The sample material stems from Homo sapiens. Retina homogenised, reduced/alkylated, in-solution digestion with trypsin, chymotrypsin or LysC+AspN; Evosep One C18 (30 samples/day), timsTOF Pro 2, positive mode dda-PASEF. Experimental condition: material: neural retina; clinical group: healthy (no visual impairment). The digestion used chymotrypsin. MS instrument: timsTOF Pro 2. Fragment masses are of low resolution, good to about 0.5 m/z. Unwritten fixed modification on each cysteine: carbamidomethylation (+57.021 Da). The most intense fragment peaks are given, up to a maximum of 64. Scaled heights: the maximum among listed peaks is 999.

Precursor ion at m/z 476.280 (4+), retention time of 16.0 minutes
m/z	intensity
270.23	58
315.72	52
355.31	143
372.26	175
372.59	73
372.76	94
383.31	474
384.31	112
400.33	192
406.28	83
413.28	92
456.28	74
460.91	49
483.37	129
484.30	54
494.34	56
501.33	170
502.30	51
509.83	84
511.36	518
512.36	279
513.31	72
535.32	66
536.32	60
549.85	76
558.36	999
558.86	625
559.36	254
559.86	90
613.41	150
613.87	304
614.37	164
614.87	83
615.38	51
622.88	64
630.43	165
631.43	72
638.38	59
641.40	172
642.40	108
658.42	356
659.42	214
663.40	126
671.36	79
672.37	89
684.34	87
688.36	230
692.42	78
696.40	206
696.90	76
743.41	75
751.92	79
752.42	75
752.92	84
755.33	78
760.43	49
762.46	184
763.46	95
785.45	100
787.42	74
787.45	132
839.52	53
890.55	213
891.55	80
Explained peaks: 406.28 is y3+, 535.32 is y4+, 663.40 is y5+, 762.46 is y6+, 890.55 is y7+, 509.83 is y8++, 558.36 is y9++, 622.88 is y10++, 696.40 is y11++, 760.43 is y12++, 270.23 is b2+, 383.31 is b3+, 511.36 is b4+, 658.42 is b5+, 787.45 is b6+, 684.34 is b11++, 613.87 is y10-H2O++, 494.34 is b4-NH3+, 641.40 is b5-NH3+, 355.31 is a3+, 483.37 is a4+, 630.43 is a5+, 384.31 is b3+ iso1, 763.46 is y6+ iso1, 891.55 is y7+ iso1
Interpretation: RLIQFEPQKVKEKMK
How sure: very strong
Elemental formula: C86H148N24O22S
Intensity explained: 52%
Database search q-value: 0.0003
From protein: Recoverin (RCVRN, P35243)
Species: Homo sapiens
Termini: one end was not made by the enzyme
Stretches of unproven order: R1-L2, K13-K15